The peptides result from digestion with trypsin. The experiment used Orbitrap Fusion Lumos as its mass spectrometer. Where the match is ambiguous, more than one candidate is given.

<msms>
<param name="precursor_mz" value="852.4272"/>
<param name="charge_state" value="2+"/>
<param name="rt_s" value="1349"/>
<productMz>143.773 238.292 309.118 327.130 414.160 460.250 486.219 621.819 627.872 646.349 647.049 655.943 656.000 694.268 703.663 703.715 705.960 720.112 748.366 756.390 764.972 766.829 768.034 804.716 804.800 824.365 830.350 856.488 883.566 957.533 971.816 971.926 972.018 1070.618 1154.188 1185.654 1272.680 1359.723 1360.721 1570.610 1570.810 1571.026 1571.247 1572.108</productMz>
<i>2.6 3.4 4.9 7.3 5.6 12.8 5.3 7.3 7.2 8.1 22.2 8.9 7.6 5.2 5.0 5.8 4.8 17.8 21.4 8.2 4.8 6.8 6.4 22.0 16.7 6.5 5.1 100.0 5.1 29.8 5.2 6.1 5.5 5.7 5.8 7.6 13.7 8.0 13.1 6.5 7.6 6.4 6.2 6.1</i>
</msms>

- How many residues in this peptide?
  Its length is 16 residues.

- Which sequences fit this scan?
  ESQSSDLTPLSVNQAK, 0.99

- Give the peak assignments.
  327.130 (b3-H2O) | 414.160 (b4-H2O) | 460.250 (y4) | 646.349 (y6) | 830.350 (b8-H2O) | 856.488 (y8) | 957.533 (y9) | 1070.618 (y10) | 1185.654 (y11) | 1272.680 (y12) | 1359.723 (y13) | 1360.721 (y13 13C)